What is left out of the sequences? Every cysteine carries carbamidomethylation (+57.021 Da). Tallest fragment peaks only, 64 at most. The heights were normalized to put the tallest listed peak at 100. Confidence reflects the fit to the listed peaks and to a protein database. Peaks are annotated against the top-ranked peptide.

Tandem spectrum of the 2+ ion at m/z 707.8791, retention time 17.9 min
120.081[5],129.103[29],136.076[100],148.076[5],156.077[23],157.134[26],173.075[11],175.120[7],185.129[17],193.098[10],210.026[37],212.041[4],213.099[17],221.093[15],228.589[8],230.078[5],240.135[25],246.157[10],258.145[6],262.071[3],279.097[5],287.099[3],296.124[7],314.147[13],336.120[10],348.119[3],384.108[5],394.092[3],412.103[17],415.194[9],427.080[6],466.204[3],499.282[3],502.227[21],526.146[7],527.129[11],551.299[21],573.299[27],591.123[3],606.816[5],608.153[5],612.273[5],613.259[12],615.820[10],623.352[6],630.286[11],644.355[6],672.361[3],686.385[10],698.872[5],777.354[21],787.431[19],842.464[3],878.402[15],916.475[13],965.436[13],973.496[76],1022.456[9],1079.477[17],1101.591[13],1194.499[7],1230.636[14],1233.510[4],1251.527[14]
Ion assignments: a2 (157.134) | y1 (175.120) | b2 (185.129) | y2 (246.157) | y10++ (551.299) | y5 (573.299) | y11-H2O++ (606.816) | y11++ (615.820) | y12++ (672.361) | y6 (686.385) | precursor-H2O++ (698.872) | y7 (787.431) | b8 (842.464) | y8 (916.475) | y9 (973.496) | y10 (1101.591) | y11 (1230.636)
Leading candidate: AIEKGETLPTEAR
Certainty: 99%
Alternatives: none
Theoretical neutral mass: 1413.7464 Da
Intensity explained: 33%
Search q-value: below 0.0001
Residues the ladder does not order: P9-E11

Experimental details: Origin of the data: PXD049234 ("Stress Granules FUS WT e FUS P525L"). The sample is from Homo sapiens. The study characterises the protein content of stress granules in a neural human cell model carrying wild-type FUS or the ALS-linked FUS P525L mutant. Stress granules induced by arsenite were immunoprecipitated through GFP-tagged G3BP1, with beads-only controls, in triplicate. The sample: material: stress granule immunoprecipitate; genotype: FUS wild type; treatment: anti-GFP pull-down (GFP-G3BP1); stress: sodium arsenite 0.5 mM. Protein digestion was performed with trypsin. Acquisition: HCD on Orbitrap Exploris 480.